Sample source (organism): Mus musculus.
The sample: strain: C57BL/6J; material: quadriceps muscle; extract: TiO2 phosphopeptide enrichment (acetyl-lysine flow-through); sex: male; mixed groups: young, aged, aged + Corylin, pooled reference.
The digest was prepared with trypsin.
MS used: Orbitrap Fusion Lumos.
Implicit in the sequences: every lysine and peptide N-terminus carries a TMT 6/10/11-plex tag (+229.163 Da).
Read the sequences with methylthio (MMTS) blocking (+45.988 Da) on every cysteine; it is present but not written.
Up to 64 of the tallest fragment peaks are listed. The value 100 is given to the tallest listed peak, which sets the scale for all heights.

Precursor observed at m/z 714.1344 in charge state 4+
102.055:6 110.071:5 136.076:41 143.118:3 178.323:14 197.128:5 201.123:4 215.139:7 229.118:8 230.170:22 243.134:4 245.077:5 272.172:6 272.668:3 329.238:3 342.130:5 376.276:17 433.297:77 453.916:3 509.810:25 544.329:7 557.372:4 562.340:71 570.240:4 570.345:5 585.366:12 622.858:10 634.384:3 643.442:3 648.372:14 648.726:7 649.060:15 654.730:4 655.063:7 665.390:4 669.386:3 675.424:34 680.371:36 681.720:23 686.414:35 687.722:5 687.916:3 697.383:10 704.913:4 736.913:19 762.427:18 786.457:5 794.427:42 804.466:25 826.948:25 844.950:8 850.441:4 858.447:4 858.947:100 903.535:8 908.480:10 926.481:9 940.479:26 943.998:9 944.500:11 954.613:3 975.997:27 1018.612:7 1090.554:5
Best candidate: VKNAM(+15.99)PEDIDEYAVEIEGK
Confidence in the match: 99%
Could also be: n/a
Formula: C117[13C]12H208N25[15N]3O41S; Monoisotopic mass: 2852.5086 Da; From protein: Titin (Ttn, A2ASS6); Neutral mass: 2852.508 Da; Residues whose order the peaks leave open: K2-M5, P6-E7
Fragment annotation:
* 102.055 = imm E
* 136.076 = imm Y
* 201.123 = int DI-CO
* 215.139 = int EI-CO
* 229.118 = int DI
* 230.170 = whole tag
* 243.134 = int EI
* 245.077 = int ED
* 272.668 = y3-H2O(2+)
* 329.238 = b1
* 342.130 = int PED
* 376.276 = y1
* 433.297 = y2
* 509.810 = b5(2+)
* 544.329 = y3-H2O
* 562.340 = y3
* 570.240 = int PEDID
* 622.858 = b7(2+)
* 675.424 = y4
* 680.371 = b8(2+)
* 736.913 = b9(2+)
* 786.457 = y5-H2O
* 794.427 = b10(2+)
* 804.466 = y5
* 850.441 = b11-NH3(2+)
* 858.947 = b11(2+)
* 903.535 = y6
* 940.479 = b12(2+)
* 954.613 = b5-CH4SO
* 975.997 = b13(2+)
* 1018.612 = b5